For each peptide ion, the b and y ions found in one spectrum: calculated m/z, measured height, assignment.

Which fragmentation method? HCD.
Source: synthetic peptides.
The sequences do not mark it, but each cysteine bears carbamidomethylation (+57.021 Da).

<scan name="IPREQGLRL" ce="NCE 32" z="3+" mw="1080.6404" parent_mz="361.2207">
<productMz>132.102 288.203 436.259 458.309 475.780 484.785 586.367 681.368 715.410</productMz>
<int>3.2 2.1 5.3 4.2 3.2 100.0 3.2 7.4 8.4</int>
<ann>"y1" "y2" "y7^2" "y4" "b8^2" "y8^2" "y5" "b6" "y6"</ann>
</scan>

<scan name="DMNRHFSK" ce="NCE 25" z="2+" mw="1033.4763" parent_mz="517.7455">
<productMz>147.113 234.145 247.075 327.642 381.213 401.177 444.693 460.232 654.278 788.416 801.346 888.378</productMz>
<int>85.0 62.0 14.0 11.0 21.0 35.0 38.0 100.0 48.0 20.0 60.0 32.0</int>
<ann>"y1" "y2" "b2" "b5^2" "y3" "b6^2" "b7^2" "y7^2" "b5" "y6" "b6" "b7"</ann>
</scan>

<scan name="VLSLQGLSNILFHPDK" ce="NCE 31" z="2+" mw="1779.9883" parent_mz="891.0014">
<productMz>147.113 213.160 262.140 300.192 359.193 413.276 496.251 541.334 598.356 620.838 643.320 684.867 711.440 741.409 756.404 784.925 841.467 869.488 983.531 1025.599 1070.563 1138.683 1183.647 1240.668 1368.727 1422.810 1481.811 1568.843</productMz>
<int>14.0 50.0 8.0 53.0 93.0 7.0 45.0 10.0 11.0 2.0 29.0 11.0 2.0 12.0 35.0 25.0 6.0 12.0 20.0 9.0 62.0 2.0 20.0 100.0 27.0 9.0 4.0 15.0</int>
<ann>"y1" "b2" "y2" "b3" "y3" "b4" "y4" "b5" "b6" "y11^2" "y5" "y12^2" "b7" "y13^2" "y6" "y14^2" "y15^2" "y7" "y8" "b10" "y9" "b11" "y10" "y11" "y12" "b13" "y13" "y14"</ann>
</scan>

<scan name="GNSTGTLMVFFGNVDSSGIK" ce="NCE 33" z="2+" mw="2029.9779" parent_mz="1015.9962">
<productMz>147.113 172.072 259.104 260.197 317.218 404.250 417.173 491.282 518.221 606.309 631.305 705.378 762.345 819.421 861.413 876.442 1008.482 1023.511 1170.579 1269.647 1400.688 1513.772 1614.820 1671.841</productMz>
<int>12.0 9.0 9.0 3.0 11.0 13.0 2.0 44.0 2.0 37.0 6.0 17.0 5.0 16.0 2.0 65.0 2.0 60.0 100.0 55.0 37.0 11.0 2.0 3.0</int>
<ann>"y1" "b2" "b3" "y2" "y3" "y4" "b5" "y5" "b6" "y6" "b7" "y7" "b8" "y8" "b9" "y9" "b10" "y10" "y11" "y12" "y13" "y14" "y15" "y16"</ann>
</scan>

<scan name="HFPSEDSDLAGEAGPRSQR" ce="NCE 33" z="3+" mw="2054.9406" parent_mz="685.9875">
<productMz>175.119 285.135 386.215 571.307 672.337 729.850 771.422 794.372 837.888 877.392 886.414 959.948</productMz>
<int>3.0 37.0 3.0 12.0 16.0 5.0 2.0 4.0 7.0 5.0 100.0 8.0</int>
<ann>"y1" "b2" "y7^2" "y11^2" "y13^2" "y14^2" "y7" "y15^2" "y16^2" "b17^2" "y17^2" "y18^2"</ann>
</scan>

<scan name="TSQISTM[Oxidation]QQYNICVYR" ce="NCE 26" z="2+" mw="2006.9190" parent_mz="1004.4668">
<productMz>175.119 317.146 338.182 430.230 437.251 517.262 597.281 618.309 710.365 746.340 765.345 789.856 824.408 846.398 910.427 987.472 1021.462 1115.530 1243.589 1390.624 1411.652 1491.672 1578.704 1691.788</productMz>
<int>20.0 53.0 52.0 37.0 24.0 6.0 100.0 4.0 24.0 5.0 4.0 5.0 56.0 21.0 18.0 82.0 14.0 32.0 47.0 25.0 15.0 19.0 42.0 6.0</int>
<ann>"y1" "b3" "y2" "b4" "y3" "b5" "y4" "b6" "y5" "y11^2" "b7" "y12^2" "y6" "y13^2" "y14^2" "y7" "b9" "y8" "y9" "y10" "b12" "y11" "y12" "y13"</ann>
</scan>

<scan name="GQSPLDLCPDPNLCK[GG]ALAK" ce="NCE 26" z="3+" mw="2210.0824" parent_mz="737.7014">
<productMz>147.113 186.087 218.150 273.119 331.234 402.271 402.723 459.265 483.256 564.813 598.283 622.327 644.409 670.853 711.367 750.869 804.440 807.411 864.924 871.398 917.524 921.466 969.992 1013.508 1031.567 1083.478 1128.619 1243.646 1340.699 1500.730</productMz>
<int>6.0 46.0 7.0 30.0 3.0 3.0 2.0 3.0 2.0 73.0 3.0 2.0 4.0 32.0 4.0 29.0 15.0 11.0 15.0 4.0 8.0 10.0 100.0 63.0 3.0 2.0 24.0 2.0 26.0 6.0</int>
<ann>"y1" "b2" "y2" "b3" "y3" "y4" "y6^2" "y7^2" "b5" "y9^2" "b6" "y10^2" "y5" "y11^2" "b7" "y12^2" "y6" "y13^2" "y14^2" "b8" "y7" "y15^2" "y16^2" "y17^2" "y8" "b10" "y9" "y10" "y11" "y12"</ann>
</scan>

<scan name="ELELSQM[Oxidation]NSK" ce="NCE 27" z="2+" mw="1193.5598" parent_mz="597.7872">
<productMz>147.113 234.145 243.134 348.188 355.661 372.177 412.203 476.724 485.261 495.223 533.266 572.293 623.282 710.314 823.398 952.440</productMz>
<int>4.0 6.0 38.0 10.0 8.0 25.0 13.0 6.0 2.0 18.0 4.0 1.0 23.0 100.0 43.0 33.0</int>
<ann>"y1" "y2" "b2" "y3" "y6^2" "b3" "y7^2" "y8^2" "b4" "y4" "y9^2" "b5" "y5" "y6" "y7" "y8"</ann>
</scan>

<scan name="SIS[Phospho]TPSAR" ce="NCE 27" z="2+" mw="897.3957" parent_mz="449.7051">
<productMz>175.119 201.123 215.624 246.156 333.188 368.122 406.189 430.241 531.289 698.287</productMz>
<int>23.0 38.0 8.0 2.0 5.0 7.0 2.0 100.0 26.0 52.0</int>
<ann>"y1" "b2" "y4^2" "y2" "y3" "b3" "y7^2" "y4" "y5" "y6"</ann>
</scan>

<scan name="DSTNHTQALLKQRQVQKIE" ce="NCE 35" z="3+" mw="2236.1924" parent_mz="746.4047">
<productMz>148.060 203.066 261.145 304.114 389.239 428.183 517.298 555.216 578.844 656.263 727.446 747.395 784.322 811.424 841.999 855.359 860.958 900.526 910.529 924.987 968.443 989.035 1028.585 1081.527 1156.680 1269.764</productMz>
<int>69.5 34.2 100.0 7.3 58.5 13.4 11.0 69.5 9.8 45.1 13.4 14.6 24.4 30.5 29.3 79.2 56.1 13.4 15.9 72.0 40.2 39.0 25.6 21.9 17.1 14.6</int>
<ann>"y1" "b2" "y2" "b3" "y3" "b8^2" "y4" "b5" "y9^2" "b6" "y12^2" "b13^2" "b7" "b14^2" "y14^2" "b8" "b15^2" "y7" "y15^2" "b16^2" "b9" "b17^2" "y8" "b10" "y9" "y10"</ann>
</scan>